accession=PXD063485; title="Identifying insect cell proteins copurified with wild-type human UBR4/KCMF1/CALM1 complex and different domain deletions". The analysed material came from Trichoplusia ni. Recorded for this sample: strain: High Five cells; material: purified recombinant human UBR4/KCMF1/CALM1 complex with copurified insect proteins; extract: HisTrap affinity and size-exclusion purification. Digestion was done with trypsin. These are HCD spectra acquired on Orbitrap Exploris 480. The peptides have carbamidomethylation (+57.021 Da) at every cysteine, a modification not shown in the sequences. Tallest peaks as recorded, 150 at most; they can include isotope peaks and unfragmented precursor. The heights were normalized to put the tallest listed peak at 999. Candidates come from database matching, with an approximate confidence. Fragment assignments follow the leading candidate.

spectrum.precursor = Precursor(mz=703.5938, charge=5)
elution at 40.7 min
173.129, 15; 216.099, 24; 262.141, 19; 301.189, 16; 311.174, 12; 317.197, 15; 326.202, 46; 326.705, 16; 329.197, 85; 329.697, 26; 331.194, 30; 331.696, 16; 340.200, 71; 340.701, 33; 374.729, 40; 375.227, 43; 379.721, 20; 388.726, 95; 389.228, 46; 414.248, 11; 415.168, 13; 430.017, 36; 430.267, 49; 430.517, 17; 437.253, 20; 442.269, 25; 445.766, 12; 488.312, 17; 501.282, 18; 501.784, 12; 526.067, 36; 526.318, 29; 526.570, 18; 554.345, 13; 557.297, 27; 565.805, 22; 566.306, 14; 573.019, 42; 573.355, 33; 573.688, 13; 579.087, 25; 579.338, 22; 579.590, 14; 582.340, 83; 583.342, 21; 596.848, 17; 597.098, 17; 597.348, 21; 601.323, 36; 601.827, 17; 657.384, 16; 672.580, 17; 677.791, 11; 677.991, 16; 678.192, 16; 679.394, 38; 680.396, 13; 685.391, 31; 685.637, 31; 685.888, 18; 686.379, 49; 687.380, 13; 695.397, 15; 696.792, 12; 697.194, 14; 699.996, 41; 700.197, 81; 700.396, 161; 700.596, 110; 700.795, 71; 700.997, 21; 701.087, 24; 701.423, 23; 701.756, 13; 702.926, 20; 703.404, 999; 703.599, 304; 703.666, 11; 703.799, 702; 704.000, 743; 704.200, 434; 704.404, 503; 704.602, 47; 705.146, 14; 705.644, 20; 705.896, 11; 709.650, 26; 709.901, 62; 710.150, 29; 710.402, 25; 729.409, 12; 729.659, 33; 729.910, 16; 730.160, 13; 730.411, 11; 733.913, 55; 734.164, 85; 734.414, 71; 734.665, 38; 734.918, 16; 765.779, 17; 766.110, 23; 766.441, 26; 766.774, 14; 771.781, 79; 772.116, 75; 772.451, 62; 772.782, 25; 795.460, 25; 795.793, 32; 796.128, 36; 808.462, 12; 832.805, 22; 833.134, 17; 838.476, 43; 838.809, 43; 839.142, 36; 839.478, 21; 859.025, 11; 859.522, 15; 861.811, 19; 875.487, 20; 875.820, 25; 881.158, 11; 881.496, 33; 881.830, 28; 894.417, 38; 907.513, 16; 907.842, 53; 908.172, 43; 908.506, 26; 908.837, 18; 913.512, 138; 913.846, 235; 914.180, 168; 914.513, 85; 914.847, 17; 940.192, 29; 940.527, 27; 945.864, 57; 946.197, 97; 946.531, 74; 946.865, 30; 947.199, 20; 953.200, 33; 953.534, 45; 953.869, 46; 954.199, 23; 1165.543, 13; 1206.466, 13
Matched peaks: y6++ = 329.197 | y6++ iso1 = 329.697 | b6-H2O++ = 331.194 | b6-H2O++ iso1 = 331.696 | b6++ = 340.200 | b6++ iso1 = 340.701 | b7-H2O++ = 379.721 | b7++ = 388.726 | b7++ iso1 = 389.228 | b3 = 414.248 | b8++ = 437.253 | b9++ = 501.282 | b9++ iso1 = 501.784 | a5 = 554.345 | b10-NH3++ = 557.297 | b10++ = 565.805 | b10++ iso1 = 566.306 | y15+++ = 573.019 | y15+++ iso1 = 573.355 | y15+++ iso2 = 573.688 | b5 = 582.340 | b5 iso1 = 583.342 | b11++ = 601.323 | b11++ iso1 = 601.827 | y6 = 657.384 | y31^5 = 677.791 | y31^5 iso1 = 677.991 | y31^5 iso2 = 678.192 | b6 = 679.394 | b6 iso1 = 680.396 | p-H2O^5 = 699.996 | p-NH3^5 = 700.197 | p-NH3^5 iso1 = 700.396 | p-NH3^5 iso2 = 700.596 | p-NH3^5 iso3 = 700.795 | y19+++ = 701.087 | y19+++ iso1 = 701.423 | y19+++ iso2 = 701.756 | p^5 = 703.599 | p^5 iso1 = 703.799 | p^5 iso2 = 704.000 | p^5 iso3 = 704.200 | y21+++ = 771.781 | y21+++ iso1 = 772.116 | y21+++ iso2 = 772.451 | y21+++ iso3 = 772.782 | y22+++ = 795.460 | y22+++ iso1 = 795.793 | y22+++ iso2 = 796.128 | y23+++ = 838.476 | y23+++ iso1 = 838.809 | y23+++ iso2 = 839.142 | y23+++ iso3 = 839.478 | y15++ = 859.025 | y15++ iso1 = 859.522 | y24+++ = 881.158 | y24+++ iso1 = 881.496 | y24+++ iso2 = 881.830 | y25+++ = 913.512 | y25+++ iso1 = 913.846 | y25+++ iso2 = 914.180 | y25+++ iso3 = 914.513 | y26+++ = 945.864 | y26+++ iso1 = 946.197 | y26+++ iso2 = 946.531 | y26+++ iso3 = 946.865 | b26+++ = 953.200 | b26+++ iso1 = 953.534 | b26+++ iso2 = 953.869 | b26+++ iso3 = 954.199
Proposed sequence: ERKPAPPPQEAPDVVADRRPPVILLDSAARPR, very likely, 90%
Chemical formula: C154H257N49O45
Mass error: -0.1 ppm
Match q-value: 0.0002
Order taken from the database: R2-K3, P4-A5, P12-D13, V14-D17, R18-D26, S27-R32